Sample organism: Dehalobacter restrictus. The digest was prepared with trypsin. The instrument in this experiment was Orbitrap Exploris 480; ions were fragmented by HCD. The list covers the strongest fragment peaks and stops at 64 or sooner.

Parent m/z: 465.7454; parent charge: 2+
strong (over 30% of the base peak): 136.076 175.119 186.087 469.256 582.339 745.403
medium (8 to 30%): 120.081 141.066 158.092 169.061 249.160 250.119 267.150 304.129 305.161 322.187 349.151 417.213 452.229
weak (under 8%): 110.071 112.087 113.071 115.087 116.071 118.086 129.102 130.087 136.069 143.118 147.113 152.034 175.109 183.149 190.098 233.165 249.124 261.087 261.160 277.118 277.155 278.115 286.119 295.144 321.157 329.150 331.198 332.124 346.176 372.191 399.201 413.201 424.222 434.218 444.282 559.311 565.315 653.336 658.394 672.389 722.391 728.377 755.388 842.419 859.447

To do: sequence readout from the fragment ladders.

Given a precursor m/z of 465.7454 and a charge of 2+, the neutral mass equals 929.476 Da.

y series, C-terminal residue first, counted from water plus a proton (19.018):
y1 175.119: +156.101 = R
y2 322.187: +147.068 = F
y3 469.256: +147.069 = F
y4 582.339: +113.083 = L/I
y5 745.403: +163.064 = Y
y6 859.447: +114.044 = N
Step from the final y ion to the whole peptide (MH+): 71.04 = A

Stepping through the b ions from the N-terminus, beginning from a proton (1.007):
b2 186.087: +185.080 = tentatively A + N, or G + Q, order unknown
b3 349.151: +163.064 = Y

The match is the peptide ANYIFFR. Its calculated mass is 929.476 Da. The masses do not tell L from I, so that choice is not read from the ladders.

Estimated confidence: high
Identified fragments: 469.256 is y3, 582.339 is y4, 745.403 is y5, 186.087 is b2, 136.076 is Imm-Y, 175.119 is y1, 169.061 is b2-NH3, 120.081 is Imm-F, 249.160 is internal YI-CO, 305.161 is y2-NH3, 158.092 is a2, 322.187 is y2, 452.229 is y3-NH3, 349.151 is b3, 250.119 is internal NY-CO, 267.150 is internal FF-CO, 277.155 is internal YI, 859.447 is y6, 295.144 is internal FF, 233.165 is internal IF-CO, 278.115 is internal NY, 332.124 is b3-NH3, 261.160 is internal IF, 424.222 is internal YIF, 842.419 is y6-NH3, 728.377 is y5-NH3, 565.315 is y4-NH3, 112.087 is Imm-R-NH3, 321.157 is a3